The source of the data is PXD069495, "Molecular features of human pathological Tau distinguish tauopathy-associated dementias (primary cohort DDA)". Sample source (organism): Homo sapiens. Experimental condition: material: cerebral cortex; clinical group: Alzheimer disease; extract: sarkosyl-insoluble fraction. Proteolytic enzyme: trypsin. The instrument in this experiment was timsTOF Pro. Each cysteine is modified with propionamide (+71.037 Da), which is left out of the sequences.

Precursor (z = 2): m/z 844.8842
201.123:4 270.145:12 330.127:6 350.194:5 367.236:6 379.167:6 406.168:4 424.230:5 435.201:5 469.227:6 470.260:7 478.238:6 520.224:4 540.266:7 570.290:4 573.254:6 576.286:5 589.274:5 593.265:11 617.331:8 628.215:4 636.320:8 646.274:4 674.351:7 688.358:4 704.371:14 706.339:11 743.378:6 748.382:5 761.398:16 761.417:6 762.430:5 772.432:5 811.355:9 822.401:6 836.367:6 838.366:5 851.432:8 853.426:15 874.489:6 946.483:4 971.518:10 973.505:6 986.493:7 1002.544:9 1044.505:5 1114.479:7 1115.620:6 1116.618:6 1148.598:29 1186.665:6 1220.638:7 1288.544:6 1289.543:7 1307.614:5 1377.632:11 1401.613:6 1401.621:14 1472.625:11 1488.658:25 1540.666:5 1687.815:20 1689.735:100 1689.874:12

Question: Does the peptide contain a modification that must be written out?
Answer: Yes. To be listed: oxidation on M7.

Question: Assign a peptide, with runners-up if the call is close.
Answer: SLSLCNM[Oxidation]FLDEMAK 99%

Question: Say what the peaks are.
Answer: b2 201.12; b3-H2O 270.15; y4 478.24; y5 593.27; y6 706.34; b7 836.37; y7 853.43; y9 1114.48; y10 1288.54; y10 isotope 1289.54; y11 1401.62; y12 1488.66

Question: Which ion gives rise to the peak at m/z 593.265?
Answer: m/z 593.265 is identified as y5, representing the last 5 residues (DEMAK), charge 1+.

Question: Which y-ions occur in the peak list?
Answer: y4, y5, y6, y7, y9, y10, y11 and y12.